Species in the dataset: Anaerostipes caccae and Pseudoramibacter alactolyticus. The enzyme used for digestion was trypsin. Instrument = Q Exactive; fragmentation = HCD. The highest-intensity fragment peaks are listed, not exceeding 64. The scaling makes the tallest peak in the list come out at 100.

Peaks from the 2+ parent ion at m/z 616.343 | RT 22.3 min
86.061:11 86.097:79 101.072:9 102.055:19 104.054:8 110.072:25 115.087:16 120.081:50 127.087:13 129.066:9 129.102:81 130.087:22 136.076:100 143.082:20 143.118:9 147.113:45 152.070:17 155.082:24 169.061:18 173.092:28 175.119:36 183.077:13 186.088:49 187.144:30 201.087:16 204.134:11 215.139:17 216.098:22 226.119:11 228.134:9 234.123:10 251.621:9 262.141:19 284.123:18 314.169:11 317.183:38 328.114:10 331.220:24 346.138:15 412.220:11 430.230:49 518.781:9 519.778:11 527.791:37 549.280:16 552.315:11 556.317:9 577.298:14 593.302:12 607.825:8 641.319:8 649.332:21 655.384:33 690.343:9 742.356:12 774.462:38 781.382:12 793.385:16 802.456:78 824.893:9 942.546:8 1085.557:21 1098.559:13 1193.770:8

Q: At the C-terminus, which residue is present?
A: Lysine, i.e. K.

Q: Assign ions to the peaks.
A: 147.113: y1 +K, 262.141: y2 +D, 430.230: y4 +PA, 577.298: y5 +F, 556.317: b5, 655.384: b6 +V, 802.456: b7 +F, 1085.557: b10 +PAD, 129.102: y1-H2O, 130.087: y1-NH3, 412.220: y4-H2O, 774.462: a7, 607.825: prec-NH3++, 284.123: PAD internal, 86.097: imm. L/I, 101.072: imm. Q, 120.081: imm. F

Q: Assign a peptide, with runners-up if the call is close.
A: RQTGIVFPADK (confidence 99%)